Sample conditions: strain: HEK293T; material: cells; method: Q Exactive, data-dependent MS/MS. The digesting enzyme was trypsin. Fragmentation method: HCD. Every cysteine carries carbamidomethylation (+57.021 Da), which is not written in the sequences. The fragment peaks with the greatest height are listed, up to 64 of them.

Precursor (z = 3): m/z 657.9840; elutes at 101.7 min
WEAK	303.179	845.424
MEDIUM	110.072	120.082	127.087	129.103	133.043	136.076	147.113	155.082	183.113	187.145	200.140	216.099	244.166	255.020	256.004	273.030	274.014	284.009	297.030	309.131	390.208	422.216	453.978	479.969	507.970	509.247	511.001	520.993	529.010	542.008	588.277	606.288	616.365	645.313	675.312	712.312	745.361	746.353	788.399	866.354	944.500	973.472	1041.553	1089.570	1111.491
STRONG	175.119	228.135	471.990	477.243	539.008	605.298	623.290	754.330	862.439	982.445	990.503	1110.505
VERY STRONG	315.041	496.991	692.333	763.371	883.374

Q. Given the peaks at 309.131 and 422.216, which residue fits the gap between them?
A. The spacing comes out at 113.085. That corresponds to leucine or isoleucine (L/I), residue mass 113.084.

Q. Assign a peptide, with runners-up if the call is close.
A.
1. (carb)-QHLSNMEVQVASQSSQR: near certain

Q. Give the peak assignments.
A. y1 at 175.119 | y2 at 303.179 | y3 at 390.208 | y4 at 477.243 | y5 at 605.298 | y6 at 692.333 | y7 at 763.371 | y8 at 862.439 | y9 at 990.503 | y10 at 1089.570 | b2 at 309.131 | b3 at 422.216 | b4 at 509.247 | b5 at 623.290 | b6 at 754.330 | b7 at 883.374 | b8 at 982.445 | b9 at 1110.505 | y5-NH3 at 588.277 | y6-NH3 at 675.312 | y7-H2O at 745.361 | y7-NH3 at 746.353 | y9-NH3 at 973.472 | b7-NH3 at 866.354 | int VQ-CO at 200.140 | int SQ at 216.099 | int VQ at 228.135 | Imm-H at 110.072

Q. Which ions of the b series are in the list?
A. b2, b3, b4, b5, b6, b7, b8 and b9.